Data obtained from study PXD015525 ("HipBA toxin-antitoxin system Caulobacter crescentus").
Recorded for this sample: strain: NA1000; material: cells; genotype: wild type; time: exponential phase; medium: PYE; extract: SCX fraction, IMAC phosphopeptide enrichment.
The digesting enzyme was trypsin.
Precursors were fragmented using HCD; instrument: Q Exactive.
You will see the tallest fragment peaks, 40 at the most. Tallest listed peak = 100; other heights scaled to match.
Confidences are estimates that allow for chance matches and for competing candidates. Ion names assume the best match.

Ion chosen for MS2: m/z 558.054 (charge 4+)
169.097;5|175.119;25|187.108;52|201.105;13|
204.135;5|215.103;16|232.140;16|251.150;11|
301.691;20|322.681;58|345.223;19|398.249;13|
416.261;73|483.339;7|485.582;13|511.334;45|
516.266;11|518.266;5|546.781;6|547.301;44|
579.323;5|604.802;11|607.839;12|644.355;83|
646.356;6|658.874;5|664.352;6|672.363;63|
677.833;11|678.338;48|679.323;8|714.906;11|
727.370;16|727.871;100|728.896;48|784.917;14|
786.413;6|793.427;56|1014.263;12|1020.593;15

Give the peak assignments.
169.097 [internal PA]; 175.119 [y1]; 232.140 [y2]; 322.681 [y6++]; 345.223 [y3]; 398.249 [b4]; 416.261 [y4]; 483.339 [a5]; 511.334 [b5]; 547.301 [y5]; 579.323 [b11++]; 607.839 [b12++]; 644.355 [y6]; 672.363 [b13++]; 728.896 [b14++]; 784.917 [b15-NH3++]; 793.427 [b15++]; 1020.593 [b10]

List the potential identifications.
GRAIIPANINHGELEPMAIGR
Certainty: secure, 99%

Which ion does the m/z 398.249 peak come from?
You are looking at b4 at m/z 398.249, which corresponds to the first 4 residues (GRAI), charge 1+.

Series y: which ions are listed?
y1, y2, y3, y4, y5 and y6.

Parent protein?
Phosphomethylpyrimidine synthase (thiC, B8GX84), residues 190 to 210.